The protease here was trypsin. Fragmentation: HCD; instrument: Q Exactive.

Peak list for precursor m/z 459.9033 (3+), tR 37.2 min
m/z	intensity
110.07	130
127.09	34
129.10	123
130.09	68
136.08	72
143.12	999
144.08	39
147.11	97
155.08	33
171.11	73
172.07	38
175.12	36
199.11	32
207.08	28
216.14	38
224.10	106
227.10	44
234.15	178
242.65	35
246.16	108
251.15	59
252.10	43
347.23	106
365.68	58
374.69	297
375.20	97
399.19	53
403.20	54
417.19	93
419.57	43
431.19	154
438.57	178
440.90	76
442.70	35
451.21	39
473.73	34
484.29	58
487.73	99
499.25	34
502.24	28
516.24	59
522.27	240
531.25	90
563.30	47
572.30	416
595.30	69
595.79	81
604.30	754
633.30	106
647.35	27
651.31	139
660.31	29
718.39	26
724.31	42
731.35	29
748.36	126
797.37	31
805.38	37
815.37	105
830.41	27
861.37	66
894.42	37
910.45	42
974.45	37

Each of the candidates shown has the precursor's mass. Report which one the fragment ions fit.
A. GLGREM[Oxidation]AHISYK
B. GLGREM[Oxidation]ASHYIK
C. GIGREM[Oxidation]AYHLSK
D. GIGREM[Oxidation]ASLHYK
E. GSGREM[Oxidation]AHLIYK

GIGREM[Oxidation]AYHLSK, choice C.

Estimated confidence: 99%
Assignments:
Imm-H	110.07
y1-H2O	129.10
y1-NH3	130.09
Imm-Y	136.08
a2	143.12
y1	147.11
b2	171.11
y2-H2O	216.14
y2	234.15
y4^2	242.65
internal HL	251.15
y3	347.23
parent-CH4SO^3	438.57
y11^3	440.90
y4	484.29
b9^2	516.24
y10-CH4SO^2	572.30
y10-H2O^2	595.30
y10-H2O^2 iso1	595.79
y10^2	604.30
y5	647.35
b6	660.31
y6	718.39
b7	731.35
b8-CH4SO	830.41
b8	894.42